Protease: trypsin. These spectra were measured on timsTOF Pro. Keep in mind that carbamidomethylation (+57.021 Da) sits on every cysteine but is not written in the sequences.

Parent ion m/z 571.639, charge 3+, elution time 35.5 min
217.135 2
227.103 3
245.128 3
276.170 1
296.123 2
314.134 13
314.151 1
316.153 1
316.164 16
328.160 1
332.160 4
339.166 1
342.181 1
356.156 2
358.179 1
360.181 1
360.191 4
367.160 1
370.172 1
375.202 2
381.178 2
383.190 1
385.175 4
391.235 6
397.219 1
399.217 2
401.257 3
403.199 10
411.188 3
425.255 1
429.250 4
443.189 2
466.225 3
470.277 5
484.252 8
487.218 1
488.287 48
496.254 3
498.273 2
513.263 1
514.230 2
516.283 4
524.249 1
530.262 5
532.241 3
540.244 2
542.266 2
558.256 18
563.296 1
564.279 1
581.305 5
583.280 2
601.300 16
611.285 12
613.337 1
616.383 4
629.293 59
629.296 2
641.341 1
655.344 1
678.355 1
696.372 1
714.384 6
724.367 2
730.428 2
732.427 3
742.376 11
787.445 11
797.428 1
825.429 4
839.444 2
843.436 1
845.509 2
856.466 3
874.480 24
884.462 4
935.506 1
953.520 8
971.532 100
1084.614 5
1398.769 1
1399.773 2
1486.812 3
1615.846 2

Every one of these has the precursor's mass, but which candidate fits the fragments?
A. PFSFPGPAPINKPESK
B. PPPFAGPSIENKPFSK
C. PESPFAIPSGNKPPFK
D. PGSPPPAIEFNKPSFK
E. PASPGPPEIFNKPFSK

Answer: C, PESPFAIPSGNKPPFK.

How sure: confident
Fragment annotation:
mz,ion
971.532,y9
629.293,b6
488.287,y4
874.480,y8
558.256,b5
601.300,a6
316.164,internal PFA
314.134,b3
611.285,b6-H2O
742.376,b7
787.445,y7
403.199,internal SPFA
953.520,y9-H2O
484.252,internal PSGNK
391.235,y3
714.384,a7
470.277,y4-H2O
581.305,internal PSGNKP
530.262,a5
1084.614,y10
616.383,y5
429.250,internal PFAI
332.160,internal SPF
1486.812,y14
856.466,y8-H2O
411.188,b4
227.103,b2
245.128,internal PF
724.367,b7-H2O
356.156,internal PSGN
217.135,internal PF-CO
540.244,b5-H2O
1399.773,y13
730.428,y6
296.123,b3-H2O
1615.846,y15
314.151,internal SPF-H2O
342.181,internal PPF
613.337,internal PFAIPS
397.219,internal GNKP
383.190,a4
276.170,y2-H2O